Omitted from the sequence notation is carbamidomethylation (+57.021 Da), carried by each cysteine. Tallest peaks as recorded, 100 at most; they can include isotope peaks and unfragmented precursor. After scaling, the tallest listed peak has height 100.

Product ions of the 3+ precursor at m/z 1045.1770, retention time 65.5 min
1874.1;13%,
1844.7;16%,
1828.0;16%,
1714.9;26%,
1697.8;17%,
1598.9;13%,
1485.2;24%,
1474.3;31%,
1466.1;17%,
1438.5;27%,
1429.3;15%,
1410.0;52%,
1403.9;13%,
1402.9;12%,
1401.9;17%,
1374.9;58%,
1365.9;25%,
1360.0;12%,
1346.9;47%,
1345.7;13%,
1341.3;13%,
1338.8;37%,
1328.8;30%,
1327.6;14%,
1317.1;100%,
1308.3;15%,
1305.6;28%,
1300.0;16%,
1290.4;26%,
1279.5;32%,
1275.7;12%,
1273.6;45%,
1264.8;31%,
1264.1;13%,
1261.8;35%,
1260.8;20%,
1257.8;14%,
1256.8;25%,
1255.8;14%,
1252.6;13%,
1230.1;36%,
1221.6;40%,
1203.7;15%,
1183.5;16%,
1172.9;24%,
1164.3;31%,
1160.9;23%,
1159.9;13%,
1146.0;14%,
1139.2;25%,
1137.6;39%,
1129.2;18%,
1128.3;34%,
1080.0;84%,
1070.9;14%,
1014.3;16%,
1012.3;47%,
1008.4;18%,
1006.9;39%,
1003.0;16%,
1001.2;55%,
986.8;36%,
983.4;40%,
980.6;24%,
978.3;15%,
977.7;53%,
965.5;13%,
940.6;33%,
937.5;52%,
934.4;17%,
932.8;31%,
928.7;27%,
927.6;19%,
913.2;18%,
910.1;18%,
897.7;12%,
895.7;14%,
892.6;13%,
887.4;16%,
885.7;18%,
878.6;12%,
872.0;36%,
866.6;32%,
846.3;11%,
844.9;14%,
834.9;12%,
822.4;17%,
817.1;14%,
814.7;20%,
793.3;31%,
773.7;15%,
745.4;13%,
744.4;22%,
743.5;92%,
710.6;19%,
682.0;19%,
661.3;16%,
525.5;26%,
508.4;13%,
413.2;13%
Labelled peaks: 525.5 is y4, 932.8 is y7 +YED, 1159.9 is y9 +IN, 822.4 is y13++, 986.8 is y16++ +VTK, 1080.0 is y17++ +W, 1137.6 is y18++ +D, 1172.9 is y19++ +A, 1230.1 is y20++ +N, 1273.6 is y21++ +S, 1317.1 is y22++ +S, 1410.0 is y24++ +AD, 1474.3 is y25++ +E, 983.4 is y25+++, 1012.3 is y26+++ +S, 1261.8 is b12, 682.0 is b13++ +T, 866.6 is b16++ +KQL, 1183.5 is b21++, 1305.6 is b23++ +ED, 508.4 is y4-NH3, 1485.2 is b26-H2O++
Rank 1: VSEADSSNADWVTKQLNEINYEDHKLK [99%]
Formula: C135H209N37O49 | Calculated monoisotopic mass: 3132.5000 Da | Explained intensity: 31% | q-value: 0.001 | Protein: Complement factor B (CFB, P00751) | Measured neutral mass: 3132.509 Da

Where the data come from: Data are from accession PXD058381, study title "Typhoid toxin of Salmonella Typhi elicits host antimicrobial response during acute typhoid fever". The analysed material came from Homo sapiens. Recorded for this sample: material: blood plasma, immunodepleted of 14 abundant proteins. The proteins were cleaved with trypsin. The fragmentation method was CID, and the measurements were made on LTQ Orbitrap Elite. Low-resolution MS/MS; allow 0.5 m/z on fragment masses.